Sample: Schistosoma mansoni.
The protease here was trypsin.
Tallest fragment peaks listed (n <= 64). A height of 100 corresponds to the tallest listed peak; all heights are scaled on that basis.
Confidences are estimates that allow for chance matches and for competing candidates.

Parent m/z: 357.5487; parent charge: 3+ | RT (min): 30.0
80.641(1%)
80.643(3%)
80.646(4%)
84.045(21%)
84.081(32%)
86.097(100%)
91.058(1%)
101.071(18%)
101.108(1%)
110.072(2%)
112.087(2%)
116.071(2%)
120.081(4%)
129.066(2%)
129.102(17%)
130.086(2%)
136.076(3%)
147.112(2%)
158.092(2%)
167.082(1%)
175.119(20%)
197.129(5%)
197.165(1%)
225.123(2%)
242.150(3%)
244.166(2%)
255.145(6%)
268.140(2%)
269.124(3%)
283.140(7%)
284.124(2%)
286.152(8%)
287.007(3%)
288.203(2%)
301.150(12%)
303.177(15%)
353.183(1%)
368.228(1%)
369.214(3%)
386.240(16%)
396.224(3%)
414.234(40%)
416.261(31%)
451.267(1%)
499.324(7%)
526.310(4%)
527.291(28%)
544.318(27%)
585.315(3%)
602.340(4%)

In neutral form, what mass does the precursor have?
(m/z − 1.00728) × 3 = 1069.624 Da.

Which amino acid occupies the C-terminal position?
Arginine, symbol R.

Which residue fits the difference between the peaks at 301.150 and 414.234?
They sit 113.084 apart, and that matches leucine or isoleucine (L/I) (residue mass 113.084).

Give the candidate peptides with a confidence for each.
KGDIIQIQR, 0.99

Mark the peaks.
175.119 y1
303.177 y2
416.261 y3
544.318 y4
301.150 b3
414.234 b4
158.092 y1-NH3
286.152 y2-NH3
526.310 y4-H2O
527.291 y4-NH3
283.140 b3-H2O
284.124 b3-NH3
396.224 b4-H2O
101.108 a1
386.240 a4
242.150 internal-IQ
84.045 Imm-Q-NH3
84.081 Imm-K-NH3
86.097 Imm-L/I
101.071 Imm-Q
112.087 Imm-R-NH3

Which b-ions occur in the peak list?
b3 and b4.

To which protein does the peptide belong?
Proline--tRNA ligase (A0A3Q0KMZ1), residues 663 to 671.

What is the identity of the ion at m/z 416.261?
The m/z 416.261 peak is y3, meaning the last 3 residues (IQR), charge 1+.

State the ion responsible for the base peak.
m/z 86.097 is assigned as Imm-L/I, that is, the immonium ion of leucine or isoleucine.